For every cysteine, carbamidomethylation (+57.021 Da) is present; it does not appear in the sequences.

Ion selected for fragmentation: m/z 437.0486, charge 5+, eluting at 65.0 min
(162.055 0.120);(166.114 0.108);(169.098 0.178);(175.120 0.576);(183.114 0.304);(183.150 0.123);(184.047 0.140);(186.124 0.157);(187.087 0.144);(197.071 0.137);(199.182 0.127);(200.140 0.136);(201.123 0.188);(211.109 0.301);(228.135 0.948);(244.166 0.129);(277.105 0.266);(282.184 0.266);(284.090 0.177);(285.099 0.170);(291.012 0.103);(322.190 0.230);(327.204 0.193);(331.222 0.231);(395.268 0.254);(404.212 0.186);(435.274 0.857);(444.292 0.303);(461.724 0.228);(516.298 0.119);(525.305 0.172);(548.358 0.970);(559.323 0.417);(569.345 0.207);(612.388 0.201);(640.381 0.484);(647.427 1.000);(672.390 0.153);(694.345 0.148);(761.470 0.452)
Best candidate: LLKPAVVVDNPLDTYPDRR
Confidence: about even
Assignments: {"175.120": "y1", "331.222": "y2", "461.724": "y7 2+", "404.212": "y6 2+", "199.182": "a2", "166.114": "y2 2+"}
Likely also present: LNVIIFR [z=2] - b2 228.135, y2 322.190, b3 327.204, y3 435.274, y4 548.358, y5 647.427, y6 761.470

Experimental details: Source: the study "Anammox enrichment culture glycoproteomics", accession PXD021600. Species in the dataset: Candidatus Kuenenia stuttgartensis and Candidatus Brocadia sapporoensis. Proteins were digested with trypsin. Instrument and fragmentation method: Q Exactive, HCD.